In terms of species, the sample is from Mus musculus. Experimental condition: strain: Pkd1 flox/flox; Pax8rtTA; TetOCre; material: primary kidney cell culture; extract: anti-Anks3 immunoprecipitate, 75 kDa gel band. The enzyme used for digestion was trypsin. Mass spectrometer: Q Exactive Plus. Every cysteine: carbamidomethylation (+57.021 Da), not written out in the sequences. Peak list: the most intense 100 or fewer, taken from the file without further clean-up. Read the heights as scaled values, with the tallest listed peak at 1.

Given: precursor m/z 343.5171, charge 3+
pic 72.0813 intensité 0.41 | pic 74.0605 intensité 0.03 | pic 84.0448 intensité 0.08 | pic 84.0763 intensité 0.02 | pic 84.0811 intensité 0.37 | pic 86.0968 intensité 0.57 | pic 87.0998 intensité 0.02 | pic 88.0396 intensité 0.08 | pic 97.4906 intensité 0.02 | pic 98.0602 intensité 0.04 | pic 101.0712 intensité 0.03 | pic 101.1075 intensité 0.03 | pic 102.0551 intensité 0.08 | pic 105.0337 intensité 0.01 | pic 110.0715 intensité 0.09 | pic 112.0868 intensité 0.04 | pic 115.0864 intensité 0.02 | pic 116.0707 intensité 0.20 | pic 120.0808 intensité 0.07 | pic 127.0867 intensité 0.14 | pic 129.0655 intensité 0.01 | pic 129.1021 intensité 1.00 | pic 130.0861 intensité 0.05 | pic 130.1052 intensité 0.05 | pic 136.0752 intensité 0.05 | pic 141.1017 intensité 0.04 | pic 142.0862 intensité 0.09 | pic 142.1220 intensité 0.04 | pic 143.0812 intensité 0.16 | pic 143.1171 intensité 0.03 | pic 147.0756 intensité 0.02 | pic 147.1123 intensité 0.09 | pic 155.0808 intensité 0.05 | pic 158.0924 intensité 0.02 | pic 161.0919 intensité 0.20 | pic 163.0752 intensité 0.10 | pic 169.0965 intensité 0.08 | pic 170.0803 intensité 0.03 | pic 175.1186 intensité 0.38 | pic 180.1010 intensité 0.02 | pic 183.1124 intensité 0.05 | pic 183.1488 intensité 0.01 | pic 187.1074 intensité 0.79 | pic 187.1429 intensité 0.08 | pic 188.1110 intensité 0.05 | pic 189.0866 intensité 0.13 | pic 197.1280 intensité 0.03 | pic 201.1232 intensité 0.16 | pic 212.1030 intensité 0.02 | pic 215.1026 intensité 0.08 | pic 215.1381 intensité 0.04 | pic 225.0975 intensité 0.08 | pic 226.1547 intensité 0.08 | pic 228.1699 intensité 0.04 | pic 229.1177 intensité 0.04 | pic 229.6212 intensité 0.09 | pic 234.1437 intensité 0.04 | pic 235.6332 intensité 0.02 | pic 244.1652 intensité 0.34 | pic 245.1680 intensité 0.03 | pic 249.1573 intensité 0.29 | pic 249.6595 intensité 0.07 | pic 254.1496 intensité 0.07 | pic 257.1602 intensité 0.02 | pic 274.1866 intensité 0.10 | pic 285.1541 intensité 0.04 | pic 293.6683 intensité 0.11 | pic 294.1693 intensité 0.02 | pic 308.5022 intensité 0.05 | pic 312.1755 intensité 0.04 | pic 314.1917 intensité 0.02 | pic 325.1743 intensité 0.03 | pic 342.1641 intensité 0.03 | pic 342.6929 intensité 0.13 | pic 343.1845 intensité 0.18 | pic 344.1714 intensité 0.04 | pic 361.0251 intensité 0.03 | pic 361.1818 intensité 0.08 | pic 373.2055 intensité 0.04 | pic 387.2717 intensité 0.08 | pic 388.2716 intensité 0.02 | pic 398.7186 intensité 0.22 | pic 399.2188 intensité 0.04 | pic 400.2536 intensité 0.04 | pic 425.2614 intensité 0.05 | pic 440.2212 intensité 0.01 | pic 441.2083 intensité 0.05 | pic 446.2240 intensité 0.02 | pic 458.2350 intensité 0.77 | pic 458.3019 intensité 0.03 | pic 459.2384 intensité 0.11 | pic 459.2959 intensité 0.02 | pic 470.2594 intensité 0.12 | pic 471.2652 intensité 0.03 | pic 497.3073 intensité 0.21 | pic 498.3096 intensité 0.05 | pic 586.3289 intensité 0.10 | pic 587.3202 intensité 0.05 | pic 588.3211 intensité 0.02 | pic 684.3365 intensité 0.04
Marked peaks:
175.1186,y1 +R
361.1818,y3 +AD
458.2350,y4 +P
229.6212,y4 2+
586.3289,y5 +K
293.6683,y5 2+
215.1026,b2 +DV
158.0924,y1-NH3
440.2212,y4-H2O
441.2083,y4-NH3
285.1541,y5-NH3 2+
398.7186,y7-H2O 2+
88.0396,a1
187.1074,a2
72.0813,imm V
84.0448,imm E-H2O
84.0811,imm K-NH3
101.1075,imm K
102.0551,imm E
112.0868,imm R-NH3
188.1110,a2 M+1
294.1693,y5 2+ M+1
399.2188,y7-H2O 2+ M+1
459.2384,y4 M+1
Match: DVEVKPADR [99%]
Mass error: -0.3 ppm
Share of listed intensity explained: 39%
Bonds covered: 5 of 8
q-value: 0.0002
Protein match: Endoplasmic reticulum mannosyl-oligosaccharide 1,2-alpha-mannosidase (Man1b1, A2AJ15)
Location: 543-551
Measured neutral mass: 1027.529 Da